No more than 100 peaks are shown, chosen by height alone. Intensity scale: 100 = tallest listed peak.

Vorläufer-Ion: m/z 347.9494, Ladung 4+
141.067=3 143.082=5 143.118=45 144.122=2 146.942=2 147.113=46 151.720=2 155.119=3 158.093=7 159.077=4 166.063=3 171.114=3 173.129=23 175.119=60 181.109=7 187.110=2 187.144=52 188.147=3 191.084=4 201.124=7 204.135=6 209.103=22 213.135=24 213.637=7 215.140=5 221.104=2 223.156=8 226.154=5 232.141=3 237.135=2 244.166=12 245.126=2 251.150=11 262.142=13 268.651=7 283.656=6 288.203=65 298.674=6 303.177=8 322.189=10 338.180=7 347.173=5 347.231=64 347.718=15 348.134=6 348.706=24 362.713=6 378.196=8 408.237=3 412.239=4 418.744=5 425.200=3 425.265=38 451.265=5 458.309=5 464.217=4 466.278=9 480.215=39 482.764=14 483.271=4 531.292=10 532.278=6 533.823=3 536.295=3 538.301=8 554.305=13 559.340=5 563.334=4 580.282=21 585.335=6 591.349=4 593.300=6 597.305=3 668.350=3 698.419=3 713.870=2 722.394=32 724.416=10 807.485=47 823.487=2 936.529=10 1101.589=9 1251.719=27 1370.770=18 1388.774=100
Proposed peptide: HANTK[Methyl]VGLEHLR, 0.85
Modifications: methylation on K5
Formula: C60H101N21O17
Theoretical neutral mass: 1387.7684 Da
Error: +0.0 ppm
Protein's organism: Homo sapiens
Observed mass: 1387.768 Da
Residues the ladder does not order: T4-K5
Assigned peaks: 158.093 is y1-NH3 | 175.119 is y1 | 181.109 is a2 | 209.103 is b2 | 213.135 is y3++ | 213.637 is y3++ isotope | 268.651 is y4-H2O++ | 283.656 is b5++ | 288.203 is y2 | 362.713 is y6++ | 408.237 is y3-NH3 | 412.239 is y7++ | 425.265 is y3 | 482.764 is b9++ | 533.823 is y9++ | 536.295 is y4-H2O | 554.305 is y4 | 722.394 is b7 | 724.416 is y6 | 823.487 is y7 | 1101.589 is b10 | 1251.719 is y11 | 1388.774 is precursor

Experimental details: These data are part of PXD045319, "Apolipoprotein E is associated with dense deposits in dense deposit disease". Sample from Homo sapiens. Recorded for this sample: material: laser-microdissected glomeruli (FFPE kidney biopsy); clinical group: dense deposit disease. The proteins had been digested by trypsin.